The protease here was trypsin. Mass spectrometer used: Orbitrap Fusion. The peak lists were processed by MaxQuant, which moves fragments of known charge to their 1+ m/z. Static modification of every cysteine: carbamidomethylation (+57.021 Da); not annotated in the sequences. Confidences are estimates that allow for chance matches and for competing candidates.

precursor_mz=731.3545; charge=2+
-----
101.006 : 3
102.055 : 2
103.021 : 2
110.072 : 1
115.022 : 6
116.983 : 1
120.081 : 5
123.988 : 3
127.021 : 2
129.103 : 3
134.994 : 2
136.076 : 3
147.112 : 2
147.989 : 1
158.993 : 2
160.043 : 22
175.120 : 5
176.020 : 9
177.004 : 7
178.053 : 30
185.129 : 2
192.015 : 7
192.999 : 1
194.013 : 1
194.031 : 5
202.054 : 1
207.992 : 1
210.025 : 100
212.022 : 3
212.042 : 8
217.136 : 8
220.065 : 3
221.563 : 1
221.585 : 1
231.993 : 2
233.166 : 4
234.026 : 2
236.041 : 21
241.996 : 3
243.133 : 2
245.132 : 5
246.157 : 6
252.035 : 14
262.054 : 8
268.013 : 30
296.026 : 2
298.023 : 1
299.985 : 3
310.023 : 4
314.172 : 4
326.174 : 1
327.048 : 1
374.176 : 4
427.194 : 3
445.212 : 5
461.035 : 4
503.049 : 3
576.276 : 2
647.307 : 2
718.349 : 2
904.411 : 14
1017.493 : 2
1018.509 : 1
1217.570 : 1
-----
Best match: MLEAIGEAAASGDAR (90%)
Modified residues: none | Formula: C59H100N18O23S | Precursor mass error: +1.0 ppm | Backbone bonds with an ion: 9 of 14 | Observed mass: 1460.694 Da | Order not fixed by the main ion series: M1-L2, G6-E7, A10-D13
Explained peaks: immonium E at 102.055 | y1 at 175.120 | a2 at 217.136 | b2 at 245.132 | y2 at 246.157 | b3 at 374.176 | b4-H2O at 427.194 | b4 at 445.212 | y6 at 576.276 | y7 at 647.307 | y8 at 718.349 | y10 at 904.411 | y11 at 1017.493 | y13 at 1217.570